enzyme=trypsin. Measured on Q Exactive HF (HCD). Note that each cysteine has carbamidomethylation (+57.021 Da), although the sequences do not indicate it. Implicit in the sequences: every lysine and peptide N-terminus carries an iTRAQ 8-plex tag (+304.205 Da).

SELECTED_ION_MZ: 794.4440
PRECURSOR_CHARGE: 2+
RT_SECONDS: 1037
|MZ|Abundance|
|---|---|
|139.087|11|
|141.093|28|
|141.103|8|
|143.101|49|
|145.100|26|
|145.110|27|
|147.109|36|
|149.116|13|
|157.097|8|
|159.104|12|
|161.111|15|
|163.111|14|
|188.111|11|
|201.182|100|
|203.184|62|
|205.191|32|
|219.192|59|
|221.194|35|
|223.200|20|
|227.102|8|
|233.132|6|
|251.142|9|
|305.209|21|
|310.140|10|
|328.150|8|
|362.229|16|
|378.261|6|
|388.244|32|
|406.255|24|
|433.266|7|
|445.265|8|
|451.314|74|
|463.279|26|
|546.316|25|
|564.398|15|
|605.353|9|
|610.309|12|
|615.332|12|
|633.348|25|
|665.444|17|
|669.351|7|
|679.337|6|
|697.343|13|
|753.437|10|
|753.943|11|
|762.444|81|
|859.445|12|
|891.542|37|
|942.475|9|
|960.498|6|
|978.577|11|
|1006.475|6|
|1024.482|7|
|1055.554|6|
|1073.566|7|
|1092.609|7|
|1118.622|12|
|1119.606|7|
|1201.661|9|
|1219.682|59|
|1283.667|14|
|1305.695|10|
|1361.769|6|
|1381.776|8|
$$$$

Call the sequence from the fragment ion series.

With a charge of 2+, the precursor at m/z 794.4440 amounts to 1586.873 Da as a neutral molecule.

Reading from the C-terminal end, the y series starts at water plus a proton (19.018):
y1 451.314: +432.296 = K(+304.21)
y2 564.398: +113.084 = L/I
y3 665.444: +101.046 = T
y5 891.542: +226.098 = a gap that may be E + P (this step gives no order)
y6 978.577: +87.035 = S
Going from the last y ion to the whole peptide (MH+): 609.30 = a stretch that the mass alone does not identify

b ladder as read from the N-terminus, with a proton (1.007) as the base:
b1 406.255: +405.248 = T with the terminal +304.21
b2 463.279: +57.024 = G
b3 610.309: +147.030 = M(+15.99)
b4 697.343: +87.034 = S
b ion 1024.482: +327.139 = a stretch that the mass alone does not identify
Gap from the last b ion to MH+ - H2O: 545.39 = a gap that may be K(+304.21) + L/I (this step gives no order)

From these steps alone: TGM[Oxidation]S[226.098]TLK. Leu and Ile weigh the same, so both are written L.

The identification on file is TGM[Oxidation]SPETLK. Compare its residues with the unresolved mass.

Gap 226.098 -> PE (226.095)
The peptide's calculated mass is 1586.880 Da.

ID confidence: confident, 99%
Labelled peaks:
  305.21 whole tag
  310.14 int(PET-H2O)
  328.15 int(PET)
  378.26 a1
  406.26 b1
  445.27 b2-H2O
  451.31 y1
  463.28 b2
  546.32 b3-CH4SO
  564.40 y2
  610.31 b3
  633.35 b4-CH4SO
  665.44 y3
  669.35 a4
  679.34 b4-H2O
  697.34 b4
  762.44 parent-CH4SO++
  859.45 b6-CH4SO
  891.54 y5
  978.58 y6
  1006.48 b7-H2O
  1024.48 b7
  1073.57 b8-CH4SO
  1118.62 y8-CH4SO